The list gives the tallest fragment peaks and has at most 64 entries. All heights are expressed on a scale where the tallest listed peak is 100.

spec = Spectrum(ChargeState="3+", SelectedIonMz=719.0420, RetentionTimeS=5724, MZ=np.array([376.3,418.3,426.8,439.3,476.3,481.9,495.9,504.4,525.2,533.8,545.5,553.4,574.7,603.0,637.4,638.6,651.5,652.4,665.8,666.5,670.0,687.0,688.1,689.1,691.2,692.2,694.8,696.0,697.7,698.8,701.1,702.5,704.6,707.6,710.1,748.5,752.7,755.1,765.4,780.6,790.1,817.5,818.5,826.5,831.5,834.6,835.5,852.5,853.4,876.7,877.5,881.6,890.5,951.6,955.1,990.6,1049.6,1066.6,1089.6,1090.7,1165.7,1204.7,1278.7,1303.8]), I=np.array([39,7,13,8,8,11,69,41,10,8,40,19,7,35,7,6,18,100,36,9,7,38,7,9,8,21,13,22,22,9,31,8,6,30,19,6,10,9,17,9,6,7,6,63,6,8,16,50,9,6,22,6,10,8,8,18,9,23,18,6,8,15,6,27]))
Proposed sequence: [+229.1629]-DSGYPQIVDVSNM[+15.9949]QK[+229.1629], firm, 99%
Chemical formula: C87[13C]8H153N21[15N]2O31S | Monoisotopic mass: 2154.1033 Da | Mass error: +0.4 ppm | Source protein: MAX gene-associated protein (MGA, Q8IWI9) | Protein positions: 2724-2738 | Taxon: Homo sapiens | Neutral mass: 2154.104 Da
Matched peaks:
y1 376.3
y5++ 426.8
b6++ 439.3
y6++ 476.3
b7++ 495.9
y2 504.4
y7++ 533.8
b8++ 545.5
b9++ 603.0
y3 651.5
b4 or b10++ 652.4
b11-H2O++ 687.0
b11++ 696.0
y4-NH3 748.5
y11++ 752.7
y4 765.4
b13-H2O++ 817.5
b13++ 826.5
y5-NH3 835.5
y5 852.5
y5 isotope 853.4
b6 877.5
b14-H2O++ 881.6
b14++ 890.5
y6 951.6
b7 990.6
y7-NH3 1049.6
y7 1066.6
b8 1089.6
b8 isotope 1090.7
y8 1165.7
b9 1204.7
y9 1278.7
b10 1303.8

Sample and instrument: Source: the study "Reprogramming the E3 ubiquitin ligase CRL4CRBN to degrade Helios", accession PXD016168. The material is from Homo sapiens. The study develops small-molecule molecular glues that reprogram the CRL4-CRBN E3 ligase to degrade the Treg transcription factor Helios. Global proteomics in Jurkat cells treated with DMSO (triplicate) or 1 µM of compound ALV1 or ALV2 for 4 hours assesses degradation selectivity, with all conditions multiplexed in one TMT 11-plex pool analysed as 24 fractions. Recorded for this sample: run type: fraction series; strain: Jurkat; material: cells; health: T-cell acute lymphoblastic leukemia cell line; time: 4 hours; tmt channels: vehicle (DMSO) x3, ALV1 1 µM, ALV2 1 µM; fraction: 20. Peptides were generated by digestion with trypsin. MS/MS on Orbitrap Fusion Lumos, fragmentation by CID. Fragment masses are of low resolution, good to about 0.5 m/z.